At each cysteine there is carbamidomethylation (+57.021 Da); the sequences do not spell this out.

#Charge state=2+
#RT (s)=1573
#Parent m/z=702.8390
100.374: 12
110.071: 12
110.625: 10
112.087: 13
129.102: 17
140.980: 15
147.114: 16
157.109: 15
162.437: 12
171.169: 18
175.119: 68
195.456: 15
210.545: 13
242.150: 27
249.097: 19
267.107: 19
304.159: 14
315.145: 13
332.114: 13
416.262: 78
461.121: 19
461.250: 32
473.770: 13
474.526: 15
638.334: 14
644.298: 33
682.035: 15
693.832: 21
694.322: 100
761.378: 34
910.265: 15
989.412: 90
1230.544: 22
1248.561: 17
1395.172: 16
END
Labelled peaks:
y1 175.12
y3 416.26
y6 761.38
y11 1248.56
b6 644.30
b9 989.41
b11 1230.54
y1-H2O 157.11
p-H2O(2+) 693.83
p-NH3(2+) 694.32
int. IQ 242.15
Imm-R-NH3 112.09
Proposed sequence: RGVSEDETDIQR
P(correct): 90%
Chemical formula: C55H93N19O24; Error: -0.5 ppm; Bond coverage: 4 of 11; Order not shown by the fragments: G2-D6, E7-D9, I10-Q11

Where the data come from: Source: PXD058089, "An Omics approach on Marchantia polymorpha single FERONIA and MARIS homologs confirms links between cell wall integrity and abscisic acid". Source species: Marchantia polymorpha. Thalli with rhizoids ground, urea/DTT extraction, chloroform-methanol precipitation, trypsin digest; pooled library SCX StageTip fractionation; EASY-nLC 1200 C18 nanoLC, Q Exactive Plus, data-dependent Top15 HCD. Sample conditions: run type: fraction series; material: thallus with rhizoids; pooled conditions: Tak-1, Tak-2, Mpfer-1, Mpmri-1; extract: strong cation exchange fractionation; fraction: SCX fraction 8. The peptides come from proteins digested with trypsin. How were the spectra acquired? On Q Exactive Plus, using HCD.